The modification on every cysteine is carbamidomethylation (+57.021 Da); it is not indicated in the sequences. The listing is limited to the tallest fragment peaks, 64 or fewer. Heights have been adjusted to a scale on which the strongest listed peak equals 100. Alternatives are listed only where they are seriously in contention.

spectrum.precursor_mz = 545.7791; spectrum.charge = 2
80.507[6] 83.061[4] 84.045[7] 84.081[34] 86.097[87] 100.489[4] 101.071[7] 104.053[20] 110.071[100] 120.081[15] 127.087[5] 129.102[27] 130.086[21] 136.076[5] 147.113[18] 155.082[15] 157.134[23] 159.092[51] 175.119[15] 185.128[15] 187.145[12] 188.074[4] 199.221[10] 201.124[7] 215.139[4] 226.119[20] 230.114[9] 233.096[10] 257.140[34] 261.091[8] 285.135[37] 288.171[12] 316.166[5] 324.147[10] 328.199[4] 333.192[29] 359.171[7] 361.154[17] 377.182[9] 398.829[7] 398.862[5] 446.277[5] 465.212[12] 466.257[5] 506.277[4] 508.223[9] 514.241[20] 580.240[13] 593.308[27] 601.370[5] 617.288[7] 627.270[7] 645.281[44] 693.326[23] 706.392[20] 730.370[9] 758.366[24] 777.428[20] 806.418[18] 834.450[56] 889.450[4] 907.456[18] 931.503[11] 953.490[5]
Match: HFTQMIWK (confident, 99%)
Elemental formula: C52H75N13O11S
Precursor error: +0.6 ppm
Matched intensity: 62%
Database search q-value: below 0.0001
Measured neutral mass: 1089.544 Da
Ions assigned:
147.11 y1
333.19 y2
446.28 y3
806.42 y6
953.49 y7
285.14 b2
514.24 b4
645.28 b5
758.37 b6
129.10 y1-H2O
130.09 y1-NH3
316.17 y2-NH3
627.27 b5-H2O
257.14 a2
617.29 a5
730.37 a6
230.11 int. TQ
359.17 int. FTQ-H2O
361.15 int. TQM
377.18 int. FTQ
508.22 int. FTQM
84.05 immonium Q-NH3
84.08 immonium K-NH3
86.10 immonium L/I
101.07 immonium Q
104.05 immonium M
110.07 immonium H
120.08 immonium F
159.09 immonium W

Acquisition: The sample under study is from Schistosoma mansoni. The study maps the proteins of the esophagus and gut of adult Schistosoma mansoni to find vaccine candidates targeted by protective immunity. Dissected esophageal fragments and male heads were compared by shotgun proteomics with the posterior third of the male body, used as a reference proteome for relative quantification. The sample: material: esophageal fragment; time: adult, 45 days after mouse infection. The proteins underwent trypsin digestion.